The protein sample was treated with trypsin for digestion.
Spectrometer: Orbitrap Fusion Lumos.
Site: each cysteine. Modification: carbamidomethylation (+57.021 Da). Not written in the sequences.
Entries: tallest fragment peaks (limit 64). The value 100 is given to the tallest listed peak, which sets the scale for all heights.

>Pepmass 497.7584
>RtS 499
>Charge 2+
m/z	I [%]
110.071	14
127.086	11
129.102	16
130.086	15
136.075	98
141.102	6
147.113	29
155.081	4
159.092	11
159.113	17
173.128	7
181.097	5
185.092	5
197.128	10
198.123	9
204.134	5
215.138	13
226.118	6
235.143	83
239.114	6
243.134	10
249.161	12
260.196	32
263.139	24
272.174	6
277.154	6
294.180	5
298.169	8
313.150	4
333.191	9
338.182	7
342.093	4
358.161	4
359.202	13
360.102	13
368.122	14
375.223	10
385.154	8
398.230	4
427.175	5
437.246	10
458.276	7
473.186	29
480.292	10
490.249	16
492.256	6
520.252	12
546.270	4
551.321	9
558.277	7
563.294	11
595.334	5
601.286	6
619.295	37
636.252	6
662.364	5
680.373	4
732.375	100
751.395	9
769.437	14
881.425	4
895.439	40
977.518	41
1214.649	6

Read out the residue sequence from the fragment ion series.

Since the precursor at m/z 497.7584 has charge 2+, its neutral mass is 993.502 Da.

Take water plus a proton (19.018) as the start and read the y series from the C-terminus:
y1 147.113: +128.095 = K
y2 260.196: +113.083 = L/I
y3 375.223: +115.027 = D
y4 490.249: +115.026 = D
y5 619.295: +129.046 = E
y6 732.375: +113.080 = L/I
y7 895.439: +163.064 = Y
Final y -> MH+: 99.07 = V

We match the spectrum to VYIEDDIK, calculated mass 993.502 Da. Caveat: nothing in these steps tells L from I.

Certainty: confident
Assigned peaks:
y1-H2O+ 129.102
y1-NH3+ 130.086
Y immonium 136.075
y1+ 147.113
int. IE-CO 215.138
a2+ 235.143
int. IE 243.134
int. YI-CO 249.161
y2+ 260.196
b2+ 263.139
int. YI 277.154
int. EDD-H2O 342.093
int. IED 358.161
int. EDD 360.102
y3+ 375.223
int. IEDD 473.186
y4+ 490.249
y5-H2O+ 601.286
y5+ 619.295
y6+ 732.375
y7+ 895.439